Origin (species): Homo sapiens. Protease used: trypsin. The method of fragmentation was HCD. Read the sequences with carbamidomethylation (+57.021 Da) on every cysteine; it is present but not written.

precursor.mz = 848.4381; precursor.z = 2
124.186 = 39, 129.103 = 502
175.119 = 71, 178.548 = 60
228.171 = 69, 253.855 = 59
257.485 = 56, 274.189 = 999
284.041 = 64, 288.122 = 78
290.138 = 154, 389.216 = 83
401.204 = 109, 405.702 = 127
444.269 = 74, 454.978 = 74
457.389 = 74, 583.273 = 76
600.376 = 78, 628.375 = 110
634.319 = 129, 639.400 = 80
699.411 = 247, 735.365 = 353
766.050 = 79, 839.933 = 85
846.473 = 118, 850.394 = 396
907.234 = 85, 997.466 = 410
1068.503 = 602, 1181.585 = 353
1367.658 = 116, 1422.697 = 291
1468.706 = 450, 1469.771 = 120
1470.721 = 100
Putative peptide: KVTGELAFDTSSADVR - firm
Molecular formula: C72H118N20O27
Monoisotopic mass: 1694.8475 Da
Explained intensity: 74%
Residues the ladder does not order: K1-V2, G4-E5, S11-A13
Ions assigned: {"175.119": "y1+", "228.171": "b2+", "274.189": "y2+", "288.122": "int(TGE)", "389.216": "y3+", "401.204": "int(TGEL)", "600.376": "a6+", "628.375": "b6+", "634.319": "y6+", "699.411": "b7+", "735.365": "y7+", "839.933": "precursor-NH3++", "846.473": "b8+", "850.394": "y8+", "997.466": "y9+", "1068.503": "y10+", "1181.585": "y11+", "1367.658": "y13+", "1422.697": "b14+", "1468.706": "y14+"}